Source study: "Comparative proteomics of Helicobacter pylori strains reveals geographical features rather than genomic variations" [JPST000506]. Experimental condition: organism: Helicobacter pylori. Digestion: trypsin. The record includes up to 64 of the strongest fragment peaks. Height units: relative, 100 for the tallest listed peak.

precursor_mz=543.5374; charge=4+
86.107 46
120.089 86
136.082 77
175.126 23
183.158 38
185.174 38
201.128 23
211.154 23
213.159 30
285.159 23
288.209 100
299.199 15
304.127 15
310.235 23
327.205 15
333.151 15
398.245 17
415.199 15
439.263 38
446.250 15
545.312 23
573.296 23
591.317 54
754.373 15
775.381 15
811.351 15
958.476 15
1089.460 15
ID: IVNAFVPLVEMFGYSTDLR [firm]
Theoretical neutral mass: 2170.1133 Da
Precursor mass error: +3.3 ppm
Share of listed intensity explained: 46%
Source protein: Elongation factor G (fusA, P56002)
Position in protein: 641-659
Observed mass: 2170.120 Da
Residues whose order the peaks leave open: I1-V2, V6-M11, F12-G13, S15-D17
Identified fragments:
175.126 y1
288.209 y2
591.317 y5
754.373 y6
958.476 y8
213.159 b2
327.205 b3
398.245 b4
545.312 b5
573.296 y5-H2O
299.199 a3
285.159 int(VNA)
439.263 int(PLVE)